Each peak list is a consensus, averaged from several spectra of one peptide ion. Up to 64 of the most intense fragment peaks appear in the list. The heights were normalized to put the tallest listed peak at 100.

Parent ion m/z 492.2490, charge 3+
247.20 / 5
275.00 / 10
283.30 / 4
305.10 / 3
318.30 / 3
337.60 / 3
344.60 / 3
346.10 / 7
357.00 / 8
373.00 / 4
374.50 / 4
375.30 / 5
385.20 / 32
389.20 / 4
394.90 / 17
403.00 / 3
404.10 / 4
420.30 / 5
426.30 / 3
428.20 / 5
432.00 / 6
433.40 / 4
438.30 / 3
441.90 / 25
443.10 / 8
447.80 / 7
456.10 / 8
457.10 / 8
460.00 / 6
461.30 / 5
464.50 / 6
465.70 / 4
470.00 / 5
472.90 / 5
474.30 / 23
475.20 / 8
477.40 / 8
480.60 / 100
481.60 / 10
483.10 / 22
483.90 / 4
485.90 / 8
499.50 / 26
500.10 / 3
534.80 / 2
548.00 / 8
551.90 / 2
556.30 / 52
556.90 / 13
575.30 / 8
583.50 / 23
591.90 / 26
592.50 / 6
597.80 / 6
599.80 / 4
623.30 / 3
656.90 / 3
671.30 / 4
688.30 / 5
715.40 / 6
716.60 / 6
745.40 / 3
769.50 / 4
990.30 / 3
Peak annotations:
275.00: b2-H2O
346.10: b3-H2O
385.20: y6++
394.90: y10+++
441.90: y7++
456.10: b8++
499.50: y8++
556.30: y9++
575.30: b5-H2O
591.90: y10++
769.50: y6
Match: EYANDIGFVKYR
Match confidence: near certain, 99%
Modifications: none
Explained intensity: 34%
Bond coverage: 6 of 11
Protein match: Small ribosomal subunit protein uS14 (rps29, O74329)
Protein positions: 45-56
Order taken from the database: E1-Y2, G7-F8, V9-R12

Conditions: The sample was obtained from Schizosaccharomyces pombe. Ions fragmented via CID. MS2 resolution: low (0.5 m/z tolerance).